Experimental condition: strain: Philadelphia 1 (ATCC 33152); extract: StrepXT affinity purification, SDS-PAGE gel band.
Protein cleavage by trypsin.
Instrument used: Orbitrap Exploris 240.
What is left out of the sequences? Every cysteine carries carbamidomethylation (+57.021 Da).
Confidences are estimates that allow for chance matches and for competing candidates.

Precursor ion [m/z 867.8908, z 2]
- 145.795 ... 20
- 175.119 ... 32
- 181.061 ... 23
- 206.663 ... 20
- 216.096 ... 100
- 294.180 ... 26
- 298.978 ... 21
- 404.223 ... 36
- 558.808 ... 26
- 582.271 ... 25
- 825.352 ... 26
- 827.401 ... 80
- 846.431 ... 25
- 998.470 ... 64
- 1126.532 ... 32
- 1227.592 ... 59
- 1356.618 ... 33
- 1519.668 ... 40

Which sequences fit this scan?
SQYETQGNPYYASAR [99%]

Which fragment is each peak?
175.119 [y(1)], 404.223 [y(4)], 827.401 [y(7)], 998.470 [y(9)], 1126.532 [y(10)], 1227.592 [y(11)], 1356.618 [y(12)], 1519.668 [y(13)], 216.096 [b(2)]

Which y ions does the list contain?
y1, y4, y7, y9, y10, y11, y12 and y13.

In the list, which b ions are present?
b2.

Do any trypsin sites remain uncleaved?
Count: 0.